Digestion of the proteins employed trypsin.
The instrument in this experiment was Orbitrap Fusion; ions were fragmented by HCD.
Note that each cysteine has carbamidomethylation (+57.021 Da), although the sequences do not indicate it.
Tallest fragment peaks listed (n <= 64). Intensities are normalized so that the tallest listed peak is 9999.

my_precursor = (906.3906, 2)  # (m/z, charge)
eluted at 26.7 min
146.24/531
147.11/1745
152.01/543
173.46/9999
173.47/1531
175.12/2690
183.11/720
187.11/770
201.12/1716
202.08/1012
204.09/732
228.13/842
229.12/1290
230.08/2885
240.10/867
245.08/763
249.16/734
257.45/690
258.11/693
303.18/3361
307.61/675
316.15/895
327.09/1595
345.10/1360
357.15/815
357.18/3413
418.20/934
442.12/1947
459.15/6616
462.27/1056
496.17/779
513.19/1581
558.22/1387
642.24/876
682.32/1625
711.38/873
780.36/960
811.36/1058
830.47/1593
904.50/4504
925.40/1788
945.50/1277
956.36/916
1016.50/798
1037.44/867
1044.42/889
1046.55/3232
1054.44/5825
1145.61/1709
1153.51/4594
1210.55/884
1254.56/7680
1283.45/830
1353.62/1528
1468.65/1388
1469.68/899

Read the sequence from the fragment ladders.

For precursor m/z 906.3906 and charge 2+: neutral mass 1810.767 Da.

y series, read from the C-terminus, beginning at water plus a proton (19.018):
y1 175.12: +156.10 = R
y? 303.18: +128.06 = tentatively Q, or A + G, order unknown
y? 418.20: +115.02 = D
y? 682.32: +264.12 = tentatively T + Y, order unknown
y? 811.36: +129.04 = E
y? 925.40: +114.04 = N
y? 1054.44: +129.04 = E
y? 1153.51: +99.07 = V
y? 1254.56: +101.05 = T
y? 1353.62: +99.06 = V
y? 1468.65: +115.03 = D
Last y ion to MH+: 343.12 = a stretch that the mass alone does not identify

b series read N-terminus first; origin at a proton (1.007):
b2 230.08: +229.07 = tentatively D + N, order unknown
b4 459.15: +229.07 = tentatively D + N, order unknown
b5 558.22: +99.07 = V

From b 230.08, y 1468.65 and the neutral mass: 114.05 = N

Combined: [229.07 Da]NDVTVENE[264.12 Da]D[128.06 Da]R. These steps give only the mass of each gap.

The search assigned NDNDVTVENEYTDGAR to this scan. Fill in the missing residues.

- ND: calculated 229.070, observed 229.07
- YT: calculated 264.111, observed 264.12
- GA: calculated 128.059, observed 128.06
Calculated mass 1810.761 Da; observed 1810.767 Da.

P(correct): 99%
Assignments: 175.12 (y1) | 183.11 (internal VT-H2O) | 201.12 (internal VT) | 202.08 (a2) | 229.12 (internal VE) | 230.08 (b2) | 303.18 (y3) | 316.15 (internal DVT) | 327.09 (b3-NH3) | 345.10 (internal DND) | 418.20 (y4) | 442.12 (b4-NH3) | 459.15 (b4) | 558.22 (b5) | 642.24 (b6-NH3) | 682.32 (y6) | 811.36 (y7) | 925.40 (y8) | 1054.44 (y9) | 1153.51 (y10) | 1254.56 (y11) | 1353.62 (y12) | 1468.65 (y13)